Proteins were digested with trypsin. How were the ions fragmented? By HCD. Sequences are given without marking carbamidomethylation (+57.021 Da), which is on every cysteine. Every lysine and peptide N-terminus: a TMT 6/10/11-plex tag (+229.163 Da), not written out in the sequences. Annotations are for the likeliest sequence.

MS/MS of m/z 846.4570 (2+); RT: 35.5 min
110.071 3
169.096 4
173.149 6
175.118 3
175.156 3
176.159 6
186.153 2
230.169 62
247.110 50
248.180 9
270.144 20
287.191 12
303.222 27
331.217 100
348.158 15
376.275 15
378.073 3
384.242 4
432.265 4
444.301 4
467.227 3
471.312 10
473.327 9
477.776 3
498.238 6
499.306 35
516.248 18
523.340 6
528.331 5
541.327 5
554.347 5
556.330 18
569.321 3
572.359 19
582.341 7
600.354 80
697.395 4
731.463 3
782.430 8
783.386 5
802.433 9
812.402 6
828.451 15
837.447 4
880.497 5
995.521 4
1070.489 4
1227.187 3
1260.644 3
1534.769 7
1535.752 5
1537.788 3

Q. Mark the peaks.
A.
376.28: y1 +K
523.34: y2 +F
880.50: y5 +EEV
995.52: y6 +D
1260.64: y8 +HQ
331.22: b1 +T
432.27: b2 +T
569.32: b3 +H
812.40: b5 +QD
1070.49: b7 +EE
303.22: a1
541.33: a3
837.45: precursor-H2O 2+
110.07: H immonium
230.17: intact tag

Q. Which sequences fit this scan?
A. TTHQDEEVFK
Posterior probability: 99%